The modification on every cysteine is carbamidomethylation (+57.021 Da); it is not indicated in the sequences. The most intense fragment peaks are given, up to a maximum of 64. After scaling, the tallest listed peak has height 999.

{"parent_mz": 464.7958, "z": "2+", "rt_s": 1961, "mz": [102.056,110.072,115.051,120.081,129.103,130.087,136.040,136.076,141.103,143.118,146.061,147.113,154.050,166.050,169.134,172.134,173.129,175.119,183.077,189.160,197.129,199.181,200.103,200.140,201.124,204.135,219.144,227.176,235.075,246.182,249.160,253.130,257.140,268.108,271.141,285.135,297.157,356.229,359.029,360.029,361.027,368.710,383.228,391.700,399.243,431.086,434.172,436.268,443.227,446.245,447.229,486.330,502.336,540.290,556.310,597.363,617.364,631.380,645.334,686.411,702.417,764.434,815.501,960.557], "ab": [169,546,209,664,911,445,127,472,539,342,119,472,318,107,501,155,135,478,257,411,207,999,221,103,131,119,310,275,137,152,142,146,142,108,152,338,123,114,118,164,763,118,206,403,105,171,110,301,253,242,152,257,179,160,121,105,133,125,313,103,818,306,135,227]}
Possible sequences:
1. LLAEK[GG]LK, probability 80%
2. ILAEK[GG]LK, probability 20%
Leucine and isoleucine cannot be told apart here.
Observed mass: 927.577 Da
Peak assignments (top candidate): 147.11 y1, 502.34 y3, 631.38 y4, 702.42 y5, 815.50 y6, 227.18 b2, 129.10 y1-H2O, 130.09 y1-NH3, 383.23 b6-NH3^2, 199.18 a2, 443.23 internal AEK[GG], 556.31 internal LAEK[GG], 102.06 immonium E

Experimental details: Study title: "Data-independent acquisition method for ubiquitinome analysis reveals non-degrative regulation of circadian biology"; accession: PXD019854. Species sampled: Homo sapiens. Sample details: strain: U2OS; material: cells; treatment: MG132 (proteasome inhibitor); dose: 10 µM; time: 4 h; medium: DMEM with 10% fetal bovine serum; extract: diGly (K-ε-GG) antibody enrichment; fraction: pool P1. Digestion of the proteins employed trypsin. The peptide ions were fragmented by HCD; the mass spectrometer was Q Exactive.